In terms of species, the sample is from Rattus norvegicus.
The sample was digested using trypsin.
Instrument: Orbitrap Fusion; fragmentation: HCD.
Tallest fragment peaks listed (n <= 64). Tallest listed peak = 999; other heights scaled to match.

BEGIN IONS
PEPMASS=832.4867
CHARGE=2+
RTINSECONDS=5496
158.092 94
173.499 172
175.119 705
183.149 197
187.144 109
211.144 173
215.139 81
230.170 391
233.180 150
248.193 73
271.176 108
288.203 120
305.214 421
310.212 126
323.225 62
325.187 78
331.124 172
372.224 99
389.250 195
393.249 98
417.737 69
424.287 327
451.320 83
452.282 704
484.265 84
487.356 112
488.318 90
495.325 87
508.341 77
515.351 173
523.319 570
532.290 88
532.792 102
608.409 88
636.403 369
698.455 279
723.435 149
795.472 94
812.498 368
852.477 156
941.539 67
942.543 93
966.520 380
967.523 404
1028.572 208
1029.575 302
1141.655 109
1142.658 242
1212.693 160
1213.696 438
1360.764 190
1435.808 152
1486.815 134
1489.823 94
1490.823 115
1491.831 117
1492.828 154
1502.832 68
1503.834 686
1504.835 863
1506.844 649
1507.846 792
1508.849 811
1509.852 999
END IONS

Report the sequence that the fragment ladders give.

From precursor m/z 832.4867 and charge 2+, the neutral mass comes to 1662.959 Da.

y ions, from the C-terminus, starting at water plus a proton (19.018):
y1 175.119: +156.101 = R
y2 288.203: +113.084 = L/I
y3 389.250: +101.047 = T
y4 488.318: +99.068 = V
y6 698.455: +210.137 = a gap, perhaps L/I + P
y7 812.498: +114.043 = N
y8 941.539: +129.041 = E
y9 1028.572: +87.033 = S
y10 1141.655: +113.083 = L/I
y11 1212.693: +71.038 = A
Difference between MH+ and the last y ion: 451.27 = F with the terminal +304.21

b ladder (N-terminus first), start = proton (1.007):
b1 452.282: +451.275 = F with the terminal +304.21
b2 523.319: +71.037 = A
b3 636.403: +113.084 = L/I
b4 723.435: +87.032 = S
b5 852.477: +129.042 = E
b6 966.520: +114.043 = N

The steps fix [TMTpro]-FALSEN[210.137 Da]VTLR, where a mass stands for residues that they leave open. Leu and Ile weigh the same, so both are written L.

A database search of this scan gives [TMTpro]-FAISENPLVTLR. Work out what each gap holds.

The gap of 210.137 is PL, calculated 210.137.
Its calculated mass is 1662.963 Da, and the precursor gives 1662.959.

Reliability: 99%
Annotation: 175.12 [y1]; 452.28 [b1]; 523.32 [b2]; 305.21 [tag ion]; 967.52 [b6 isotope]; 966.52 [b6]; 636.40 [b3]; 812.50 [y7]; 424.29 [a1]; 698.46 [y6]; 1028.57 [y9]; 389.25 [y3]; 331.12 [int SEN]; 1212.69 [y11]; 852.48 [b5]; 723.44 [b4]; 310.21 [int PLV]; 288.20 [y2]; 1141.66 [y10]; 271.18 [y2-NH3]; 372.22 [y3-NH3]; 158.09 [y1-NH3]; 795.47 [y7-NH3]; 488.32 [y4]; 608.41 [a3]; 495.33 [a2]; 325.19 [int NPL]; 941.54 [y8]